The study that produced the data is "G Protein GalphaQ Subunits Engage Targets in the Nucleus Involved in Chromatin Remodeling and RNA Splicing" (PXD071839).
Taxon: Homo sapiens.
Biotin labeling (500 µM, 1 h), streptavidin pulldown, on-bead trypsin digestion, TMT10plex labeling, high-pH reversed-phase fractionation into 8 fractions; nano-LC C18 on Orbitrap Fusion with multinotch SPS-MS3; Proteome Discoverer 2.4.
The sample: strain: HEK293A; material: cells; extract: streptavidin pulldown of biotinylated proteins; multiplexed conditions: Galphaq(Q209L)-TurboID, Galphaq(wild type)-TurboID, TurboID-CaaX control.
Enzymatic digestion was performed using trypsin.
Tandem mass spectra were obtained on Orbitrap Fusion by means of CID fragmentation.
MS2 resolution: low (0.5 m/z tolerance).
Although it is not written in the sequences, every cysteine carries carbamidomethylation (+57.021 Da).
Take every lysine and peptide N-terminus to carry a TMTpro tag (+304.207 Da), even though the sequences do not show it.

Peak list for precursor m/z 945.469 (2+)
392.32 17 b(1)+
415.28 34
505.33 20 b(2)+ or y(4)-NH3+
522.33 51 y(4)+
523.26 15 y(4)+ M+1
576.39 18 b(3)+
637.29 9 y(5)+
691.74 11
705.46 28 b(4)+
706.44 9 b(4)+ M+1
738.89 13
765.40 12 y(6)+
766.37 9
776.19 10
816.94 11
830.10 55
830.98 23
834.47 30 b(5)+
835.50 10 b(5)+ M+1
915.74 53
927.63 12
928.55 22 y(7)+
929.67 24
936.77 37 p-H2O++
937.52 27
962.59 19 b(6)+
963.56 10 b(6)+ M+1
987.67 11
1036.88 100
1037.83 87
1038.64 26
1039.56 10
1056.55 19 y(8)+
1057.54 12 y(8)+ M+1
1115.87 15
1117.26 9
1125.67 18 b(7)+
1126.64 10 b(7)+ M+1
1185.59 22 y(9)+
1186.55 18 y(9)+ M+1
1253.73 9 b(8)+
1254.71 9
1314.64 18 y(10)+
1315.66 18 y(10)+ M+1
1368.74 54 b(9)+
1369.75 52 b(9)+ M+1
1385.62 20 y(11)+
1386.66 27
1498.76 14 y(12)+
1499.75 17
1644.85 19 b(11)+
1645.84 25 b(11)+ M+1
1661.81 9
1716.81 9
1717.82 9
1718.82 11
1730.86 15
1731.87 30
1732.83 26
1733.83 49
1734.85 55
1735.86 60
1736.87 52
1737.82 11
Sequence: SLAEEQYQDFEAR
Certainty: 99%
Elemental formula: C76[13C]7H125N19[15N]2O29
Neutral mass: 1888.923 Da